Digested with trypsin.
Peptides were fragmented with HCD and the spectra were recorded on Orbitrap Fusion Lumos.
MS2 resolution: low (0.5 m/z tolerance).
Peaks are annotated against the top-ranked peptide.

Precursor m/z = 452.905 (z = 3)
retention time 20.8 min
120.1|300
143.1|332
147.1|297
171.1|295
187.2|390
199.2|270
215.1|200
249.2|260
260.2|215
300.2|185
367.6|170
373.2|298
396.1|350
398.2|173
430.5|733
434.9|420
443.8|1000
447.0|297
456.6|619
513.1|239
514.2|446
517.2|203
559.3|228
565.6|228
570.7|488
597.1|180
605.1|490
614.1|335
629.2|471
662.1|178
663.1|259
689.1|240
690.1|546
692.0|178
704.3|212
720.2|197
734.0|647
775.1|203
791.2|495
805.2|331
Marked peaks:
ion	m/z
y1	147.1
y2	260.2
y3	373.2
y3++	187.2
y5	559.3
y8++	456.6
y9++	513.1
y10++	570.7
y11++	614.1
b2-H2O	199.2
parent-H2O+++	447.0
Ranking:
1. ESDIHSESVIIK 0.99
Molecular formula: C58H97N15O22
Monoisotopic mass: 1355.6933 Da
Bond coverage: 8 of 11
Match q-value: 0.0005
Order not shown by the fragments: H5-E7, S8-V9